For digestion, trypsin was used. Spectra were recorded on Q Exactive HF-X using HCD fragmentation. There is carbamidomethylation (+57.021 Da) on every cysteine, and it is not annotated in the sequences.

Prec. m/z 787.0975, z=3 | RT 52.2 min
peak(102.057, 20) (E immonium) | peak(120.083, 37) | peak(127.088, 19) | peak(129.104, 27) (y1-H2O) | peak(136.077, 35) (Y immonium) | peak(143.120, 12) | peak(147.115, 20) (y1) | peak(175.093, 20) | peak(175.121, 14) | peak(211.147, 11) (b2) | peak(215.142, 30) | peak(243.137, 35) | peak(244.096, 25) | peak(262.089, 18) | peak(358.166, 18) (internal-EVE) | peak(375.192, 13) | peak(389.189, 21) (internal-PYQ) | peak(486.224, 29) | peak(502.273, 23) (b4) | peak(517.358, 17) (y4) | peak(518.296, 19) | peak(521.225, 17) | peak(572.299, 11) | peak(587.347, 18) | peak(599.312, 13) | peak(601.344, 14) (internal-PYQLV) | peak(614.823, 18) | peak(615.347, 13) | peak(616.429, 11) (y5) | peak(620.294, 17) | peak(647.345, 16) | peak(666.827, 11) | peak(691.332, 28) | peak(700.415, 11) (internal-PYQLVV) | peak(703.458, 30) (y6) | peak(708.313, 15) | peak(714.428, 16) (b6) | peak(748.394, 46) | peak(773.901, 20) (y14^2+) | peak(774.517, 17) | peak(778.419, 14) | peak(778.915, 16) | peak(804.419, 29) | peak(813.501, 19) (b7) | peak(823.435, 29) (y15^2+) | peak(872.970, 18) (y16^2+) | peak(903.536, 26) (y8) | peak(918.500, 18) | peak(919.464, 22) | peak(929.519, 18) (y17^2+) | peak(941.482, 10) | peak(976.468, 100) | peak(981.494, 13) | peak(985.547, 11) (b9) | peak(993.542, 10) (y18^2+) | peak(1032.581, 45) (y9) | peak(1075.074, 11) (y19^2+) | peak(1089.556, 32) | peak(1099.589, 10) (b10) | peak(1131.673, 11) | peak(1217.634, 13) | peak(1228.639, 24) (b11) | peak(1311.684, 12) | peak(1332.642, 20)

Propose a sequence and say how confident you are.
  IPYQLVVGDNEVEEASVTIRK	98%

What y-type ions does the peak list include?
y1, y4, y5, y6, y8, y9, y14, y15, y16, y17, y18 and y19.

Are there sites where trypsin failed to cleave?
Yes: after R20 (1 in all).

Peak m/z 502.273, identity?
The ion b4 gives the peak at m/z 502.273; it corresponds to the first 4 residues (IPYQ), charge 1+.